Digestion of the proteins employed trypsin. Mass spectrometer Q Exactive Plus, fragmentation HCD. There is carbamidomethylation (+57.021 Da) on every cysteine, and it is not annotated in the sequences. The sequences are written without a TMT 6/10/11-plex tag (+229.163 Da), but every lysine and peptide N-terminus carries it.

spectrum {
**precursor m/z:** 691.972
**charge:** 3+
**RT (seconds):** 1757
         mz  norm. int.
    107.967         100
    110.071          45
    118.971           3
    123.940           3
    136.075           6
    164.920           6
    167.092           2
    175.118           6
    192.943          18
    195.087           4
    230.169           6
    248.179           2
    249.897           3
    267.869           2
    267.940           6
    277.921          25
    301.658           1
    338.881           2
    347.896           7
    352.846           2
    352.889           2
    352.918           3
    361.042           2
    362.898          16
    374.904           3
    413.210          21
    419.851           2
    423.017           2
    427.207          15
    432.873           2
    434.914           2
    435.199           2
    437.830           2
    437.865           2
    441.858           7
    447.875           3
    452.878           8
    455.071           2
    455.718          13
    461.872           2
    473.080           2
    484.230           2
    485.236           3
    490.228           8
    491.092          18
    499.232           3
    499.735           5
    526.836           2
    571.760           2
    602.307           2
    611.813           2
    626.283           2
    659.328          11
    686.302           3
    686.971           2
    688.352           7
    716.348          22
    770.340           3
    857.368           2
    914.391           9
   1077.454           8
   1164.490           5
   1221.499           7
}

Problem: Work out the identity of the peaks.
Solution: y1 +R at 175.118; y6 at 626.283; y8 +GS at 770.340; y9 +S at 857.368; y10 +G at 914.391; y11 +Y at 1077.454; y12 +S at 1164.490; y13 +G at 1221.499; b6 at 602.307; b7 +G at 659.328; b8 +G at 716.348; b9^2 +H at 427.207; b10^2 +G at 455.718; b11^2 +S at 499.232; y4-NH3 at 435.199; b11-H2O^2 at 490.228; b12-H2O^2 at 571.760; a8 at 688.352; parent-NH3^3 at 686.302; imm(H) at 110.071; imm(Y) at 136.075; whole tag at 230.169

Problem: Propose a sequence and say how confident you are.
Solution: GSGGGGGGHGSYGSGSSSGGYR - secure, 99%

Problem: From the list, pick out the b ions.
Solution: b6, b7, b8, b9, b10 and b11.